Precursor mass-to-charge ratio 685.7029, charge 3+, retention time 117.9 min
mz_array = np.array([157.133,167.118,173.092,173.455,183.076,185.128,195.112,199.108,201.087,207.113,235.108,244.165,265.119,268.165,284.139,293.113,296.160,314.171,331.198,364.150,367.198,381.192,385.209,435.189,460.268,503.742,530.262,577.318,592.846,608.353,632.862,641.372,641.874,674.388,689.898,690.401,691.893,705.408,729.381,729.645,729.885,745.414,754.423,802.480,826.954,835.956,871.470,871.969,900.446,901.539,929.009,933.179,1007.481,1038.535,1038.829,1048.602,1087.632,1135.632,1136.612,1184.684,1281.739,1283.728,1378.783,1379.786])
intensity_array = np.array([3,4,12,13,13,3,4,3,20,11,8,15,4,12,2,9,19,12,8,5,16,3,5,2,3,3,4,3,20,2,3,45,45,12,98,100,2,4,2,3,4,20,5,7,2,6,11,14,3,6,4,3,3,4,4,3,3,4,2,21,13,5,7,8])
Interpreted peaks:
- y2 +PK, 244.165
- y3 +S, 331.198
- y6 +PFV, 674.388
- y7 +K, 802.480
- y9 +WV, 1087.632
- y10 +P, 1184.684
- y10(2+), 592.846
- y11 +P, 1281.739
- y11(2+), 641.372
- y12 +P, 1378.783
- y12(2+), 689.898
- y13(2+) +E, 754.423
- y14(2+) +Y, 835.956
- y15(2+) +A, 871.470
- b2 +EA, 201.087
- b3 +I, 314.171
- b4 +A, 385.209
- y11-17(2+), 632.862
- y13-18(2+), 745.414
- y14-18(2+), 826.954
- b2-18, 183.076
- b3-18, 296.160
- b4-18, 367.198
- b5-18, 530.262
- a2, 173.092
- int(AI-28), 157.133
- int(PP-28), 167.118
- int(AI), 185.128
- int(PP), 195.112
- int(AY-28), 207.113
- int(AY), 235.108
- int(YE-28), 265.119
- int(PW), 284.139
- int(YE), 293.113
- int(AYE), 364.150
- int(PPW), 381.192
- int(PPWVK), 608.353
- int(PPPWVK), 705.408
- y11(2+) M+1, 641.874
- y12(2+) M+1, 690.401
- y15(2+) M+1, 871.969
- y12 M+1, 1379.786
Shortlist:
- EAIAYEPPPWVKPFVSPK 99%
Elemental formula: C101H147N21O25 | Monoisotopic mass: 2054.0877 Da | Precursor error: -0.4 ppm | Explained intensity: 87% | Bonds covered: 12 of 17 | Precursor neutral mass: 2054.087 Da | Residues whose order the peaks leave open: E1-A2, W10-V11, P13-V15, P17-K18

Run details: Sample origin: Mus musculus. The digest was prepared with trypsin. The measurements were made on Orbitrap Fusion.